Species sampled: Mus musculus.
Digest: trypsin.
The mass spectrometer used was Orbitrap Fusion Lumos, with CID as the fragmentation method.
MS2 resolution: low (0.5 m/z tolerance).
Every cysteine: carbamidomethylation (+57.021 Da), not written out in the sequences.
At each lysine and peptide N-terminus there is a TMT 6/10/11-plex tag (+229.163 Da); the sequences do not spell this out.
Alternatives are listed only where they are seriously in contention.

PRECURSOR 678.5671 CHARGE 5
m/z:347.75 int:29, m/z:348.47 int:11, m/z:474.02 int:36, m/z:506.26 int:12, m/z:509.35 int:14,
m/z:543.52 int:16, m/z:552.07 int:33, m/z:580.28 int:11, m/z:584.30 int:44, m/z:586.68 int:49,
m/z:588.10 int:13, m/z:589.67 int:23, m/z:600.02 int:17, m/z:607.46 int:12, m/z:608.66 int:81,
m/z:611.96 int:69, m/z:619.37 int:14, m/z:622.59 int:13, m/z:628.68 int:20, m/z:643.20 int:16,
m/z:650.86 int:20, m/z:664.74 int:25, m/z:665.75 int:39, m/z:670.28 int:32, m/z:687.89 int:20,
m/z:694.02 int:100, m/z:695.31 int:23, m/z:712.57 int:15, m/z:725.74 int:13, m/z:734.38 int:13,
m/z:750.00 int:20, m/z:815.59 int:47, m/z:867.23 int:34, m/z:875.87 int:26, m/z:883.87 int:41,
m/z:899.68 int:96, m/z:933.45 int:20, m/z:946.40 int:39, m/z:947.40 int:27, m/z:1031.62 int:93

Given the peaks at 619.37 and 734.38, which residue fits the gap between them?
Difference 115.01, in line with aspartate (D) (residue mass 115.03).

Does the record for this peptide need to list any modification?
No, nothing to report.

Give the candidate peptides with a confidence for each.
AAHANPPTLLLPVVHMLEGHDPDDLAFLR, probability 99%

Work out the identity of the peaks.
b5(2+) (347.75); y8(2+) (474.02); y4 (506.26); b3 (509.35); b9(2+) (552.07); b4 (580.28); y15(3+) (589.67); y10(2+) (600.02); b10(2+) (608.66); y5 (619.37); y16(3+) (622.59); y18(3+) (687.89); y6 (734.38); y23(3+) (867.23); y15(2+) (883.87); y16(2+) (933.45); y8 (946.40); y8 isotope (947.40)

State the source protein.
Mannosyl-oligosaccharide glucosidase (Mogs, Q80UM7), residues 504 to 532.